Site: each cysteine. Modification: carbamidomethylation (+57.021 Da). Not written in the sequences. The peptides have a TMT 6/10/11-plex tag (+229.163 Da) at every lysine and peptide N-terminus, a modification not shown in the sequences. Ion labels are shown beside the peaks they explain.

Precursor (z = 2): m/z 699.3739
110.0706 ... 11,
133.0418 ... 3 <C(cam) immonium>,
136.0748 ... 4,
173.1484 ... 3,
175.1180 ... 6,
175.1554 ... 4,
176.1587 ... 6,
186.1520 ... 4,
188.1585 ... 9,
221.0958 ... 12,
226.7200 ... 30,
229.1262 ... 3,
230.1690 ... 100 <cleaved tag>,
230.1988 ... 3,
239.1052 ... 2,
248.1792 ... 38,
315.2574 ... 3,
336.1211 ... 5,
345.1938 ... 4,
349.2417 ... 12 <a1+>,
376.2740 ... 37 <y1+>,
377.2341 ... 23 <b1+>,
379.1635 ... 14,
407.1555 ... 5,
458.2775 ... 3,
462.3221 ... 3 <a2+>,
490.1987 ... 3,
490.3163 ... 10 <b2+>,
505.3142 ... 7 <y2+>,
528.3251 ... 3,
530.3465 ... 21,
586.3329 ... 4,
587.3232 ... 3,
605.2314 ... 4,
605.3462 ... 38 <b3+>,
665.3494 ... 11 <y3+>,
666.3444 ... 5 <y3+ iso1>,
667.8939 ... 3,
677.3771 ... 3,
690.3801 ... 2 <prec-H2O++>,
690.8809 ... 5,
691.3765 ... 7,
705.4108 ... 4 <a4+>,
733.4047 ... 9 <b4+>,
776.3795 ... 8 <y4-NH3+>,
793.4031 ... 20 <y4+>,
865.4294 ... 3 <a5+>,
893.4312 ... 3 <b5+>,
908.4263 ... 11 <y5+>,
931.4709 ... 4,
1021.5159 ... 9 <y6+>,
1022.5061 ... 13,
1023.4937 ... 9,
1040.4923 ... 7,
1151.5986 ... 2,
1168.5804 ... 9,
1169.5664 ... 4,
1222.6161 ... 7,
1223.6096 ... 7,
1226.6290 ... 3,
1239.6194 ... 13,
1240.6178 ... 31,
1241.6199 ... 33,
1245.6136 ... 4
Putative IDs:
#1 FLDQCEK (near certain, 99%)
Calculated mass: 1396.7426 Da; Precursor mass error: -6.7 ppm; Intensity explained: 46%; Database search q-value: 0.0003; Neutral mass: 1396.733 Da; Residues whose order the peaks leave open: none

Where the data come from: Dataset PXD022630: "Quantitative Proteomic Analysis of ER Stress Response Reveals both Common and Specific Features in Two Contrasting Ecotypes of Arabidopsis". The sample material stems from Arabidopsis thaliana. Recorded for this sample: material: whole seedlings. Proteins were digested with trypsin. Note that the data were acquired on Q Exactive with HCD fragmentation.